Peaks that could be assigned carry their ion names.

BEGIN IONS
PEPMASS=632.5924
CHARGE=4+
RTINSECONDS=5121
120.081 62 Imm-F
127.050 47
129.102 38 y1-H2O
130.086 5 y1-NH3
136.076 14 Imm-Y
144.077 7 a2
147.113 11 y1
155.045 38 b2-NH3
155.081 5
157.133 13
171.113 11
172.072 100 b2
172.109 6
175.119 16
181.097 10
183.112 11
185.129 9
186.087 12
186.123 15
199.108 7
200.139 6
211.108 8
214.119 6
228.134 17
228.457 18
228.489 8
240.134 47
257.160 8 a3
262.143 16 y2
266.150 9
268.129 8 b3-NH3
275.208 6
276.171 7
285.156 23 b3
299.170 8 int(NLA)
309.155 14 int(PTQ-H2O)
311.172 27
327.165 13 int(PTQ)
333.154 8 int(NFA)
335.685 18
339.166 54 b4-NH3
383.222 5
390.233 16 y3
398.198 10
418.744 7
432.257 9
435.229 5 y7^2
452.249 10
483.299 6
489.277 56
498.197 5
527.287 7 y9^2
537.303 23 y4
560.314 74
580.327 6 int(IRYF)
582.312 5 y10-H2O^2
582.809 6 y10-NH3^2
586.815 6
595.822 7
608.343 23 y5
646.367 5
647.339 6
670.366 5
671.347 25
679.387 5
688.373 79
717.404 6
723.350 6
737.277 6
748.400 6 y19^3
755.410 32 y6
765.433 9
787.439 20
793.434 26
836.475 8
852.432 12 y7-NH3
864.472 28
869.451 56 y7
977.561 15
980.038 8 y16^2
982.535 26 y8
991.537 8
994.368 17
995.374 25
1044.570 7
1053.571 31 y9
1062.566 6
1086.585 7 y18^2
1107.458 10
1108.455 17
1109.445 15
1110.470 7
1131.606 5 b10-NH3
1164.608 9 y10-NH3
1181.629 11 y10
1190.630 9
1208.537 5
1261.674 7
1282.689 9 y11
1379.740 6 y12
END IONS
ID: GNLANVIRYFPTQALNFAFKDK, probability 99%
Modified residues: none
Molecular formula: C118H179N31O31
Matched intensity: 45%
Bond coverage: 16 of 21
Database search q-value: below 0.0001
Observed mass: 2526.340 Da
Residues the ladder does not order: G1-N2, N5-V6, I7-F10

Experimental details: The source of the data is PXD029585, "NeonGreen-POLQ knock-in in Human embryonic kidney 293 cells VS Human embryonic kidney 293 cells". Species of origin: Homo sapiens. Enzyme used for proteolysis: trypsin. Instrument = Orbitrap Exploris 480; fragmentation = HCD.